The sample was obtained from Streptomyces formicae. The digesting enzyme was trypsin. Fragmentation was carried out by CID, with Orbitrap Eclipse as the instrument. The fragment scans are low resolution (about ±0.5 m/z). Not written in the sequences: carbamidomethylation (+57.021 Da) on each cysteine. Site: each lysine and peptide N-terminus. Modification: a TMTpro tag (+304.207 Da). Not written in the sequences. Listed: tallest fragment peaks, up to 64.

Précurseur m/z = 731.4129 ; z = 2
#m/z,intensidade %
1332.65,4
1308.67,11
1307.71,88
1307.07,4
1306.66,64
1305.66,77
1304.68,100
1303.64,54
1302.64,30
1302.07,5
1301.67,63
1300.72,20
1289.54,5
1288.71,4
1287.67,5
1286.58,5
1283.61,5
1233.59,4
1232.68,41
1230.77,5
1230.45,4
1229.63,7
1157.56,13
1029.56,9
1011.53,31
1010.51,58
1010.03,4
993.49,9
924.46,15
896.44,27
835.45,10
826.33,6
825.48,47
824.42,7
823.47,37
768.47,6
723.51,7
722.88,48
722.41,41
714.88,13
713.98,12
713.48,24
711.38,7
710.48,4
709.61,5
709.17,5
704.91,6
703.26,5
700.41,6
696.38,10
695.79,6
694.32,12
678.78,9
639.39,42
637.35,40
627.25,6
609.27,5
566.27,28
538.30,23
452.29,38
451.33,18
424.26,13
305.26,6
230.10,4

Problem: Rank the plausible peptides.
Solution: FNAGETSK
Est. probability: 99%

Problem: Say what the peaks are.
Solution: 424.26 -> a1 | 451.33 -> y1 | 452.29 -> b1 | 538.30 -> y2 or a2 | 566.27 -> b2 | 609.27 -> a3 | 637.35 -> b3 | 639.39 -> y3 | 694.32 -> b4 | 722.88 -> p-H2O(2+) | 768.47 -> y4 | 823.47 -> b5 | 824.42 -> b5+i | 825.48 -> y5 | 826.33 -> y5+i | 896.44 -> y6 | 924.46 -> b6 | 993.49 -> b7-H2O or y7-NH3 | 1010.51 -> y7

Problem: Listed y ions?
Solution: y1, y3, y4, y5, y6 and y7.

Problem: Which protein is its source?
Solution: Phosphoglycerate kinase (pgk, A0A291Q5S5), residues 120 to 127.